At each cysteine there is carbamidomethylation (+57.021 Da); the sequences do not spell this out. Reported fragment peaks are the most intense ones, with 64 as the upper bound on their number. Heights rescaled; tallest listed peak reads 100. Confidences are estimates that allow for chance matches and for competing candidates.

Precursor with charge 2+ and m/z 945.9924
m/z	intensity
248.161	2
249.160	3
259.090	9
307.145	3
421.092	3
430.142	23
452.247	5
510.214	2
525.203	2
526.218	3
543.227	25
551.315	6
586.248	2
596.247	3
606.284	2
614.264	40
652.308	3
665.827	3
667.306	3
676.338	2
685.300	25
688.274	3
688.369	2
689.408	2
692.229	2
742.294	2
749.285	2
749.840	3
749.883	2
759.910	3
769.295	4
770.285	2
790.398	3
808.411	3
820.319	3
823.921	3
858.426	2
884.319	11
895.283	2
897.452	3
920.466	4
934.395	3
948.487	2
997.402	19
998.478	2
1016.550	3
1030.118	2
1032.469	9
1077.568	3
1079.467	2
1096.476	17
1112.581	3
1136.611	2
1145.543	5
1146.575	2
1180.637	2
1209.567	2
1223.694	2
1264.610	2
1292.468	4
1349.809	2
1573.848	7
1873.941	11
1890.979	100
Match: TTDGYLLRLFCVGFTK [probable]
Modifications: only the fixed ones
Calculated mass: 1889.9710 Da
Mass error: -0.4 ppm
Precursor neutral mass: 1889.970 Da
Residues whose order the peaks leave open: T1-D3, G4-R8, G13-F14, T15-K16
Fragment assignments: 1890.979: p, 1573.848: y13, 551.315: y5, 452.247: y4, 920.466: b8, 1016.550: b9-NH3, 248.161: y2, 1180.637: b10, 858.426: y7

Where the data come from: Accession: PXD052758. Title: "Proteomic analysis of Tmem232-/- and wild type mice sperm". Species of origin: Mus musculus. The proteins were cleaved with trypsin. Instrument of acquisition: timsTOF Pro. The software merged each recognised isotope cluster into one peak at charge 1.